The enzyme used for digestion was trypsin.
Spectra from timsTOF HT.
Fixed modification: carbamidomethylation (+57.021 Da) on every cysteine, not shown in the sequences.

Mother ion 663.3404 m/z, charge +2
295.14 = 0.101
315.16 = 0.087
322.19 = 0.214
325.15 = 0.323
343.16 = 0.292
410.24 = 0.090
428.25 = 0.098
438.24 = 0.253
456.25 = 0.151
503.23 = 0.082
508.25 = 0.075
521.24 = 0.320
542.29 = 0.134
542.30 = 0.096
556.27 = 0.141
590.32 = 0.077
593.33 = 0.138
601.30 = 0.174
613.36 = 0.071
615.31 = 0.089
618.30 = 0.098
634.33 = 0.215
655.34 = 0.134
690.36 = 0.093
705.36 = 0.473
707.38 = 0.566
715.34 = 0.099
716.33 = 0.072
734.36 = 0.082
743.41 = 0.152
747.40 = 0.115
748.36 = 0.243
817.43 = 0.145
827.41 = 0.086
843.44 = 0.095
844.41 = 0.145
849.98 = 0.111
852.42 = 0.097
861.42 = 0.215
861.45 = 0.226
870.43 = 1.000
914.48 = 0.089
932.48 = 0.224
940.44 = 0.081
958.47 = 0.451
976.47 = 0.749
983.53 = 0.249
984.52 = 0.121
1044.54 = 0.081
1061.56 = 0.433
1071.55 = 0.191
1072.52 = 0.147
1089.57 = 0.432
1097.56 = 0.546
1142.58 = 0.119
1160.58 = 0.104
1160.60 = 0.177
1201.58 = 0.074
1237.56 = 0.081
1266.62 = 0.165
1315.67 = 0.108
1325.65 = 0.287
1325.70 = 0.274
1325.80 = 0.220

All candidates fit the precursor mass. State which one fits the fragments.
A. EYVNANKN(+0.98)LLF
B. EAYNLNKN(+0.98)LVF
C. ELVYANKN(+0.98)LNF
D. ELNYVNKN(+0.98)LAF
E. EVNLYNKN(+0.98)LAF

(E)
Compare the matched b and y ions: 1 for A, 1 for B, 3 for C, 7 for D and 11 for E.

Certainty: firm, 99%
Annotation: 315.16 is a3, 325.15 is b3-H2O, 343.16 is b3, 428.25 is a4, 438.24 is b4-H2O, 456.25 is b4, 521.24 is internal YNKN(+0.98), 593.33 is y5, 601.30 is b5-H2O, 690.36 is y6-NH3, 707.38 is y6, 715.34 is b6-H2O, 716.33 is b6-NH3, 843.44 is b7-H2O, 844.41 is b7-NH3, 861.45 is b7, 870.43 is y7, 958.47 is b8-H2O, 976.47 is b8, 983.53 is y8, 1061.56 is a9, 1071.55 is b9-H2O, 1072.52 is b9-NH3, 1089.57 is b9, 1097.56 is y9, 1142.58 is b10-H2O, 1160.60 is b10